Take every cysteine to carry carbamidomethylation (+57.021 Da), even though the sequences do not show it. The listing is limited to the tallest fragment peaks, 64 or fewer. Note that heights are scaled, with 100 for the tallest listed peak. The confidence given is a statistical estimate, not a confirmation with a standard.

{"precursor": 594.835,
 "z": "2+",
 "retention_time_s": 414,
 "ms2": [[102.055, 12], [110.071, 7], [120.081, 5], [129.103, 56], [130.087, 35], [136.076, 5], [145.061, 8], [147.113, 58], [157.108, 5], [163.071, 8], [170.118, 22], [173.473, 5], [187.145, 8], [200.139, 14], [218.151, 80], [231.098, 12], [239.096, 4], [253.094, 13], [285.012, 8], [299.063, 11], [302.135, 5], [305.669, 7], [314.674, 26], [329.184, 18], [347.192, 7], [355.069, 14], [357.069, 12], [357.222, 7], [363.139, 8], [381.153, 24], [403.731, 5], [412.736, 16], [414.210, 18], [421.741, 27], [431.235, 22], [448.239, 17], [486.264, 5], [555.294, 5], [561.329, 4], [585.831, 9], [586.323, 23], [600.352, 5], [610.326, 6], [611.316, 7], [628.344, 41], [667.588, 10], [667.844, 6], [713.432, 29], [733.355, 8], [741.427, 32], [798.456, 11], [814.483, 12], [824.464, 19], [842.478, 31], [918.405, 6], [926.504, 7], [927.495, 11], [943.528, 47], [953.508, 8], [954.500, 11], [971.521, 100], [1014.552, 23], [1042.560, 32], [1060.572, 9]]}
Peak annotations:
m/z 102.055: imm. E
m/z 129.103: y1-H2O
m/z 130.087: y1-NH3
m/z 147.113: y1
m/z 200.139: y2-H2O
m/z 218.151: y2
m/z 231.098: int. TE
m/z 302.135: int. TEA
m/z 305.669: b4-H2O 2+
m/z 314.674: b4 2+
m/z 329.184: y3-H2O
m/z 347.192: y3
m/z 412.736: b6-H2O 2+
m/z 414.210: b3
m/z 421.741: b6 2+
m/z 448.239: y4
m/z 486.264: b7 2+
m/z 561.329: y5
m/z 585.831: precursor-H2O 2+
m/z 586.323: precursor-NH3 2+
m/z 600.352: a4
m/z 610.326: b4-H2O
m/z 611.316: b4-NH3
m/z 628.344: b4
m/z 713.432: a5
m/z 741.427: b5
m/z 814.483: a6
m/z 824.464: b6-H2O
m/z 842.478: b6
m/z 943.528: a7
m/z 953.508: b7-H2O
m/z 954.500: b7-NH3
m/z 971.521: b7
m/z 1014.552: y8-H2O
m/z 1042.560: b8
Plausible peptides:
  RQEK[+86.0368]ITEAK | 90%
Modifications: hydroxyisobutyrylation on K4 | Chemical formula: C50H89N15O18 | Theoretical neutral mass: 1187.6510 Da | Intensity explained: 76% | Bonds covered: 6 of 8 | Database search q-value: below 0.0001 | Observed mass: 1187.655 Da

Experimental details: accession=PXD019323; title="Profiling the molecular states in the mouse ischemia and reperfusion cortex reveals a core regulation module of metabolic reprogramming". The material is from Mus musculus. The digestion used trypsin. Acquisition: HCD on Q Exactive Plus.